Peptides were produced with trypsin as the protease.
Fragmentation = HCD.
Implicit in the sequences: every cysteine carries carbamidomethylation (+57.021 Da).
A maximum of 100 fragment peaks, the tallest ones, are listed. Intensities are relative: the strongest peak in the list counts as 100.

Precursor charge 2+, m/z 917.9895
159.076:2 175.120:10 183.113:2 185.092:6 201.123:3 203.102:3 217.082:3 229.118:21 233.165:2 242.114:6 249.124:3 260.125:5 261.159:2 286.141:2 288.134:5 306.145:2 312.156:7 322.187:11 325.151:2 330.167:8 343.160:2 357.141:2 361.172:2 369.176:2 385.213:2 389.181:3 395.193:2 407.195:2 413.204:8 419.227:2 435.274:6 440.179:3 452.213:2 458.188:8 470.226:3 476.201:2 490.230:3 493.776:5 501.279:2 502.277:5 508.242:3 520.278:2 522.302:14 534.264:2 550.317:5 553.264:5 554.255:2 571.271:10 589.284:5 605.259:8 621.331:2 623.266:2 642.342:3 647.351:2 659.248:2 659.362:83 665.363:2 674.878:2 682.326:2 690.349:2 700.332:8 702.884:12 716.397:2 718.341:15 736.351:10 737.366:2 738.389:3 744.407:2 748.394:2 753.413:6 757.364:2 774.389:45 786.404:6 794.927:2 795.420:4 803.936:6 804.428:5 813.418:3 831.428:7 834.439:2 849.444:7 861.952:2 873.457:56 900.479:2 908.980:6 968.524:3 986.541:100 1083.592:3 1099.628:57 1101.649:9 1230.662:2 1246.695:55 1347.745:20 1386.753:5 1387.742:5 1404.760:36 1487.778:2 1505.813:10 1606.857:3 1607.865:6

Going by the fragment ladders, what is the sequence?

The precursor is at m/z 917.9895, its charge is 2+, and its neutral mass is 1833.964 Da.

y ladder from the C-terminus, baseline water + proton = 19.018:
y1 175.120: +156.102 = R
y2 322.187: +147.067 = F
y3 435.274: +113.087 = L/I
y4 522.302: +87.028 = S
y5 659.362: +137.060 = H
y6 774.389: +115.027 = D
y7 873.457: +99.068 = V
y8 986.541: +113.084 = L/I
y9 1099.628: +113.087 = L/I
y10 1246.695: +147.067 = F
y11 1347.745: +101.050 = T
y12 1404.760: +57.015 = G
y13 1505.813: +101.053 = T
y14 1606.857: +101.044 = T
Going from the last y ion to the whole peptide (MH+): 228.11 = a mass that would fit D + L/I, or E + V

b ladder (N-terminus first), start = proton (1.007):
b2 229.118: +228.111 = a mass that would fit D + L/I, or E + V, or M + P
b3 330.167: +101.049 = T
b? 589.284: +259.117 = a mass that would fit C(+57.02) + V, or K + M, or M + Q
b? 736.351: +147.067 = F
b? 849.444: +113.093 = L/I

Together the steps give (228.111 Da)TTGTFLLVDHSLFR, with each open stretch written as its mass. L stands for leucine or isoleucine, which have the same mass.

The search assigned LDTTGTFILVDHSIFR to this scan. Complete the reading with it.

Gap 228.111 -> LD (228.111)
The whole peptide comes to 1833.962 Da, against 1833.964 measured.

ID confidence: 0.99
Peak identities: 175.120 y1, 322.187 y2, 435.274 y3, 522.302 y4, 659.362 y5, 774.389 y6, 873.457 y7, 986.541 y8, 493.776 y8++, 1099.628 y9, 550.317 y9++, 1246.695 y10, 1347.745 y11, 1404.760 y12, 702.884 y12++, 1505.813 y13, 753.413 y13++, 1606.857 y14, 803.936 y14++, 229.118 b2, 330.167 b3, 589.284 b6, 736.351 b7, 849.444 b8, 642.342 y5-NH3, 757.364 y6-NH3, 968.524 y8-H2O, 665.363 y11-H2O++, 1386.753 y12-H2O, 1387.742 y12-NH3, 744.407 y13-H2O++, 794.927 y14-H2O++, 795.420 y14-NH3++, 312.156 b3-H2O, 413.204 b4-H2O, 470.226 b5-H2O, 571.271 b6-H2O, 718.341 b7-H2O, 831.428 b8-H2O, 748.394 b14-H2O++, 201.123 a2, 908.980 precursor-H2O++, 159.076 int(TG), 185.092 int(TT-H2O), 203.102 int(TT), 217.082 int(DT), 233.165 int(FI-CO), 242.114 int(TTG-H2O), 249.124 int(TF), 260.125 int(TTG), 261.159 int(FI), 288.134 int(GTF-H2O), 306.145 int(GTF), 361.172 int(TTGT), 407.195 int(TGTF), 419.227 int(GTFI)